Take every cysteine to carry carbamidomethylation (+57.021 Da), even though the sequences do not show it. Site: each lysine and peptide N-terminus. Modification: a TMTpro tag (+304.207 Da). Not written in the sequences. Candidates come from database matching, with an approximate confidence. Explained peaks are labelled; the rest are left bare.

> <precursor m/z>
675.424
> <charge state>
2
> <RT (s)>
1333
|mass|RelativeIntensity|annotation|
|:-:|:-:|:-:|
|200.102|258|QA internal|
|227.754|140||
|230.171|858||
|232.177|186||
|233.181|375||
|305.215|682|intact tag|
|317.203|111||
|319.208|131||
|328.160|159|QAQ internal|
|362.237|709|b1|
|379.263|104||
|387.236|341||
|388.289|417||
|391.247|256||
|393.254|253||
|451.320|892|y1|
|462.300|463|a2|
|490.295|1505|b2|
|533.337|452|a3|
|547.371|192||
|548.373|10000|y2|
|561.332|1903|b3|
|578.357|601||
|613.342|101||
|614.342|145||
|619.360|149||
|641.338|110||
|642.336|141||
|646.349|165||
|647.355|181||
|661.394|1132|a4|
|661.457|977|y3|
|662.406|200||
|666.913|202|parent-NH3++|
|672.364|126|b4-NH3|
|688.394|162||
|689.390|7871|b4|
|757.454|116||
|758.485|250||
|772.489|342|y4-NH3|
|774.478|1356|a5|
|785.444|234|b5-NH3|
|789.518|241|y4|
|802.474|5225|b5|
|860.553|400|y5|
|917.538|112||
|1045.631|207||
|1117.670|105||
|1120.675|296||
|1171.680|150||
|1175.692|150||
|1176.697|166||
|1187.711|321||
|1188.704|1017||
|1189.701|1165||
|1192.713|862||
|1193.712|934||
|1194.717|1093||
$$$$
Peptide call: GQAQIPK
Conf.: confident, 99%
Chemical formula: C48[13C]14H106N12[15N]4O16
Calculated mass: 1348.8324 Da
Intensity explained: 74%
Cleavages seen: 6 of 6
Taxon: Homo sapiens
Observed mass: 1348.833 Da
Order not fixed by the main ion series: none

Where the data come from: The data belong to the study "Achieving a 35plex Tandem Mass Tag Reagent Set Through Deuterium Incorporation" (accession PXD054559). Sample species: Homo sapiens. The sample: material: cells. Enzyme: trypsin. Fragmentation by HCD.